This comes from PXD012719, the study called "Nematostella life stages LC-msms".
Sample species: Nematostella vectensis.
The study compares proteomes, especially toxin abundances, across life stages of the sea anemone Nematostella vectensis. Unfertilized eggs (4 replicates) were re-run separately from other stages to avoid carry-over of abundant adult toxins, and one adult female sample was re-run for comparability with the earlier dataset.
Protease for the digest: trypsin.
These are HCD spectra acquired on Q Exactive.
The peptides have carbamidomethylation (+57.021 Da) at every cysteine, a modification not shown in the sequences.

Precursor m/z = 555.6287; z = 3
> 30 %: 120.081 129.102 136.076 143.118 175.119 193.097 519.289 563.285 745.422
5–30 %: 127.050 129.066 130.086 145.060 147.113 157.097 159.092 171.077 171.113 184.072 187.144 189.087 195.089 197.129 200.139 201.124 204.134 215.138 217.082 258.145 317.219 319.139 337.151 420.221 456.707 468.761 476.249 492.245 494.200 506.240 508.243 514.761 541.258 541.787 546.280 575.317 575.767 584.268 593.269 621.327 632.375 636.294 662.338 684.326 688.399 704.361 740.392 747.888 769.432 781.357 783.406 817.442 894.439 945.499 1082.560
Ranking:
  VAGNLQHQLEVVSDR [near certain]
PTMs: none; Theoretical neutral mass: 1663.8642 Da; Precursor error: +0.1 ppm; Intensity explained: 19%; Bond coverage: 9 of 14; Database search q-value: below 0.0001; Protein match: Dystrophin (NEMVEDRAFT_v1g105253, A7S5C8); Species: Nematostella vectensis; Residues the ladder does not order: G3-Q6, V12-D14
Fragment matches: 143.118 is a2, 171.113 is b2, 175.119 is y1, 200.139 is a3, 476.249 is y4, 541.787 is y9^2, 575.317 is y5, 704.361 is y6, 747.888 is y13^2, 783.406 is y14^2, 817.442 is y7, 945.499 is y8, 1082.560 is y9